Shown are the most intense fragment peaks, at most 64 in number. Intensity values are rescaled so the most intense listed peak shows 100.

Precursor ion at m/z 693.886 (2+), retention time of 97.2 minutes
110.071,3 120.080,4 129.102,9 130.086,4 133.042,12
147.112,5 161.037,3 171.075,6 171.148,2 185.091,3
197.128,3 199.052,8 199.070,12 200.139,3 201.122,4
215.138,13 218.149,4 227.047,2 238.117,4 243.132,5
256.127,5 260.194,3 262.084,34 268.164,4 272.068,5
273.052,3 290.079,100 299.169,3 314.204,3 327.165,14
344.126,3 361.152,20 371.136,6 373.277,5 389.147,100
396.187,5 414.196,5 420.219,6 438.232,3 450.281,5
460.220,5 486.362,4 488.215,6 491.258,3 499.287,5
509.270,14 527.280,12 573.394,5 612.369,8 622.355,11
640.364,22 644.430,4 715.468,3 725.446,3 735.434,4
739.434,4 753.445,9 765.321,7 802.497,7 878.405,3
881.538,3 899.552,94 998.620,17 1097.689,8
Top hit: C[Carbamidomethyl]EVVPSAASLLIK
Confidence: very high
Formula: C61H107N15O19S; Monoisotopic mass: 1385.7588 Da; Explained intensity: 74%; Bonds covered: 11 of 12; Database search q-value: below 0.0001; Source protein: Large ribosomal subunit protein uL11 (MEDL_23283, A0A8S3RQP1); Protein positions: 71-83; Taxon: Mytilus edulis; Precursor neutral mass: 1385.757 Da
Fragment assignments: y1 147.11; y2 260.19; y3 373.28; y4 486.36; y5 573.39; y6 644.43; y7 715.47; y8 802.50; y9 899.55; y9^2+ 450.28; y10 998.62; y11 1097.69; b2 290.08; b3 389.15; b4 488.22; y1-H2O 129.10; y1-NH3 130.09; y6-NH3^2+ 314.20; y9-H2O 881.54; b2-H2O 272.07; b3-H2O 371.14; a1 133.04; a2 262.08; a3 361.15; a4 460.22; internal PS 185.09; internal VP 197.13; internal SL 201.12; internal PSA-H2O 238.12; internal PSA 256.13; internal PSAA 327.17; internal PSAAS 414.20; internal PSAASL 527.28

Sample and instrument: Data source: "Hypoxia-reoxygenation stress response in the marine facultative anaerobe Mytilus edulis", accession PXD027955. Taxon: Mytilus edulis. Recorded for this sample: material: digestive gland mitochondria; extract: phosphoprotein enrichment; treatment: hypoxia-reoxygenation (10 min anoxia, 15 min reoxygenation). Digestion enzyme: trypsin. Tandem mass spectra were obtained on Q Exactive.